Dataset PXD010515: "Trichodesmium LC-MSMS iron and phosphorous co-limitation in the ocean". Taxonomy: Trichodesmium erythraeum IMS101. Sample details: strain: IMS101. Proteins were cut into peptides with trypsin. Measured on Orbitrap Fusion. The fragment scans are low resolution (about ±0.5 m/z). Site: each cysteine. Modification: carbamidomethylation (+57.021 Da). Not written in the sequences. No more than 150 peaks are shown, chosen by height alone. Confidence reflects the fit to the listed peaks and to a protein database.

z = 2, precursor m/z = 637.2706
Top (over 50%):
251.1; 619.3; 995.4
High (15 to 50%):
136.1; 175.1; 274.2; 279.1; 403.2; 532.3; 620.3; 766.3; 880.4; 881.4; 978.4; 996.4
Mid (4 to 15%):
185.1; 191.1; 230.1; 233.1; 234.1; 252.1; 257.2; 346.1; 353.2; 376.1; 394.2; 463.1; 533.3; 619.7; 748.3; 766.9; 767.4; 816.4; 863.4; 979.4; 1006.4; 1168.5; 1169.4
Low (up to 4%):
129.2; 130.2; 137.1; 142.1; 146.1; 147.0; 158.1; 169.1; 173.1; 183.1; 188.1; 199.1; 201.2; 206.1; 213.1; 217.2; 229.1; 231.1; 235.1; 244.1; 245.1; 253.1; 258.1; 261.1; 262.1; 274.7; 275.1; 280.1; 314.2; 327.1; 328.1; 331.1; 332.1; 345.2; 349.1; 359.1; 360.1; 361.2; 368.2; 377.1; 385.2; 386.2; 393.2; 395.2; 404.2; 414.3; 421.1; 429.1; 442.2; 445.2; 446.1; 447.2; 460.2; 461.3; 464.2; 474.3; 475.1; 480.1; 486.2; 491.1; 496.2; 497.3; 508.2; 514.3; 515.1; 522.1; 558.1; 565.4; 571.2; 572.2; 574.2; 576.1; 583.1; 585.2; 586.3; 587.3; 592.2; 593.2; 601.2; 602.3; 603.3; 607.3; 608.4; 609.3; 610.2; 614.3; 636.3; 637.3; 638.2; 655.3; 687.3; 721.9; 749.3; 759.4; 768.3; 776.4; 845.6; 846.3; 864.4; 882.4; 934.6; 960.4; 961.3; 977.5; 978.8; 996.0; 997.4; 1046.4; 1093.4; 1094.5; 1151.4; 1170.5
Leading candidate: DYDNFSEEVR
Assignment confidence: near certain
Also possible: none
Mods: none
Molecular formula: C54H76N14O22
Monoisotopic mass: 1272.5259 Da
Intensity explained: 60%
Protein match: Hemolysin-type calcium-binding region (Tery_3467, Q10YW6)
Protein's organism: Trichodesmium erythraeum
Neutral mass: 1272.527 Da
Residues whose order the peaks leave open: D1-Y2
Fragment annotation: 136.1 is imm. Y, 158.1 is y1-NH3+, 175.1 is y1+, 251.1 is a2+, 257.2 is y2-NH3+, 261.1 is b2-H2O+, 274.2 is y2+, 279.1 is b2+, 376.1 is b3-H2O+, 385.2 is y3-H2O+, 394.2 is b3+, 395.2 is b3+ M+1, 403.2 is y3+, 404.2 is y3+ M+1, 491.1 is b4-NH3+, 508.2 is b4+, 514.3 is y4-H2O+, 532.3 is y4+, 533.3 is y4+ M+1, 601.2 is y5-H2O+, 619.3 is y5+, 655.3 is b5+, 748.3 is y6-H2O+, 766.3 is y6+, 863.4 is y7-NH3+, 864.4 is y7-NH3+ M+1, 880.4 is y7+, 881.4 is y7+ M+1, 977.5 is y8-H2O+, 978.4 is y8-NH3+, 995.4 is y8+